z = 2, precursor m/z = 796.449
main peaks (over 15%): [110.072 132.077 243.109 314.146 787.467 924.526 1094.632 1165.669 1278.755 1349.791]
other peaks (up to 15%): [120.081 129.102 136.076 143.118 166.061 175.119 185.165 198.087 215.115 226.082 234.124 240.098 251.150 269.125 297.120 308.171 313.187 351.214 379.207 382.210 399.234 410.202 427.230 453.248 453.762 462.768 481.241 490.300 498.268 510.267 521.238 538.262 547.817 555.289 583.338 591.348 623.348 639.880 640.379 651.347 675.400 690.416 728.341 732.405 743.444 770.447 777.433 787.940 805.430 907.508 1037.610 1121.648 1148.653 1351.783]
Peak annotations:
mz,ion
175.119,y1
490.300,y4
591.348,y5
690.416,y6
787.467,y7
924.526,y8
462.768,y8++
1037.610,y9
1094.632,y10
547.817,y10++
1165.669,y11
583.338,y11++
1278.755,y12
639.880,y12++
1349.791,y13
675.400,y13++
243.109,b2
314.146,b3
427.230,b4
498.268,b5
555.289,b6
805.430,b8
770.447,y7-NH3
907.508,y8-NH3
453.762,y8-H2O++
1148.653,y11-NH3
226.082,b2-NH3
297.120,b3-NH3
410.202,b4-NH3
481.241,b5-NH3
538.262,b6-NH3
651.347,b7-NH3
215.115,a2
399.234,a4
777.433,a8
787.940,parent-NH3++
251.150,internal LH
308.171,internal GLH
313.187,internal QAI
379.207,internal AGLH
110.072,imm. H
640.379,y12++ isotope
Candidates:
1. (cam)-GQAIAGLHPVTTTLR, 30%
Observed mass: 1590.883 Da

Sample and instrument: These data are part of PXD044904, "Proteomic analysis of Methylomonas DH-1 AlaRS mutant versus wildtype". Sample organism: Methylomonas sp. Sample conditions: strain: DH-1; material: cells; medium: nitrate mineral salts medium with 20% methane. Digestion was done with trypsin. These are HCD spectra acquired on Q Exactive Plus.